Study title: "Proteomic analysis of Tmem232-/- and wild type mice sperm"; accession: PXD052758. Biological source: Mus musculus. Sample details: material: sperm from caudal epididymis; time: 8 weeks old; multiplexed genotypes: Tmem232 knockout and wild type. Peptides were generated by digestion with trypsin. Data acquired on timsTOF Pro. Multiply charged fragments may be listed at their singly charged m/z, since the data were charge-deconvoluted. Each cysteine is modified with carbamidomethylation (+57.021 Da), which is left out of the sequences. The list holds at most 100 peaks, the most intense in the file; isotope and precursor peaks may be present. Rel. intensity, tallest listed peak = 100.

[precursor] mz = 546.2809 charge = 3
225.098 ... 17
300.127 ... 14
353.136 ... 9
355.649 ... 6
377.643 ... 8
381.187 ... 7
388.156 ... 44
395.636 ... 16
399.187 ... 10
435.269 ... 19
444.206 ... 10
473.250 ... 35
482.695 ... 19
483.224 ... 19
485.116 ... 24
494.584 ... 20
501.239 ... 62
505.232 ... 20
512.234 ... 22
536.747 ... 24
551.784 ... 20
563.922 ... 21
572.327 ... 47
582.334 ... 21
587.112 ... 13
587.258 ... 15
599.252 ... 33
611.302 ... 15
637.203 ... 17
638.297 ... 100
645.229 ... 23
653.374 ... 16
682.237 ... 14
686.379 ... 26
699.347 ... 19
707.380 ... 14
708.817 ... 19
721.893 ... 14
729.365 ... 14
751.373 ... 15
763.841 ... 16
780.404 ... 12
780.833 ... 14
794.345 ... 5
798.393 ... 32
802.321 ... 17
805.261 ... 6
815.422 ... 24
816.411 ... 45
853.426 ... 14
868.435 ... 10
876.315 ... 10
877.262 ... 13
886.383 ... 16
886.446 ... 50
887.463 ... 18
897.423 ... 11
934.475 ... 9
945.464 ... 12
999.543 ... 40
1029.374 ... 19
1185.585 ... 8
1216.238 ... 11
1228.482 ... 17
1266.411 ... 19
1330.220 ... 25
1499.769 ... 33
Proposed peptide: HSYLHLAENHFIR
Confidence: 99%
Formula: C75H109N23O19
Monoisotopic mass: 1635.8270 Da
Matched intensity: 41%
Bonds covered: 10 of 12
Protein: Ubiquitin-like modifier-activating enzyme 7 (Uba7, Q9DBK7)
Species: Mus musculus
Measured neutral mass: 1635.821 Da
Peak labels: 225.098 b2, 388.156 b3, 435.269 y3, 473.250 a4, 483.224 b4-H2O, 501.239 b4, 572.327 y4, 638.297 b5, 686.379 y5, 751.373 b6, 798.393 y6-NH3, 815.422 y6, 868.435 y7-H2O, 886.446 y7, 999.543 y8, 1499.769 y12